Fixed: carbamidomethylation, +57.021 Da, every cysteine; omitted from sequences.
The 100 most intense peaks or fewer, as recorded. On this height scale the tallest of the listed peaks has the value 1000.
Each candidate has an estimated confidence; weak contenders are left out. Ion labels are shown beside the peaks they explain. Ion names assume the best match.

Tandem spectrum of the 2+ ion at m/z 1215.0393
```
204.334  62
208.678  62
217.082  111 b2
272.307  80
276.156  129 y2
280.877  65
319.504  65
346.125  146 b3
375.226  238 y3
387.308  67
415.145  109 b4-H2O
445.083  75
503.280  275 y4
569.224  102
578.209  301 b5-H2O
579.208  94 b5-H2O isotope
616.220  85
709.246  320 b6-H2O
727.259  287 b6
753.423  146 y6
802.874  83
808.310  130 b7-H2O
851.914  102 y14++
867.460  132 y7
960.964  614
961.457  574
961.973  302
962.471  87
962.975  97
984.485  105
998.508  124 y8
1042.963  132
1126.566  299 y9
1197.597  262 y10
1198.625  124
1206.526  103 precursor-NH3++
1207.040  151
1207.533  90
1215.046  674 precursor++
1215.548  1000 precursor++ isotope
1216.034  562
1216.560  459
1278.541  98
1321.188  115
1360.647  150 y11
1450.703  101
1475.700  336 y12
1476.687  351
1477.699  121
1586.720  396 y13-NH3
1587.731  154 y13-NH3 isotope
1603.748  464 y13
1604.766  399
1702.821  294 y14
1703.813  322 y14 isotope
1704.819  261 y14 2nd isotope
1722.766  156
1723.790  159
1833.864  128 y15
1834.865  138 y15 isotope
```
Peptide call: SEESYMVQDYAQMNHIQVEK (99%)
Modified residues: none
Molecular formula: C103H157N27O37S2
Mass error: -1.4 ppm
Backbone bonds with an ion: 15 of 19
Source protein: Rho guanine nucleotide exchange factor 16 (ARHGEF16, Q5VV41)
Position in protein: 542-561
Protein's organism: Homo sapiens
Precursor neutral mass: 2428.064 Da
Residues whose order the peaks leave open: S1-E2, S4-Y5, H15-I16, E19-K20

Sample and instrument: The material is from Homo sapiens. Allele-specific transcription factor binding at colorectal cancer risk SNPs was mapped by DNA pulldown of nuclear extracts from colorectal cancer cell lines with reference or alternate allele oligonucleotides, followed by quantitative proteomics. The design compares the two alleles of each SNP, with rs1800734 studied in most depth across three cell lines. Proteolysis: trypsin. Fragmentation was done with HCD.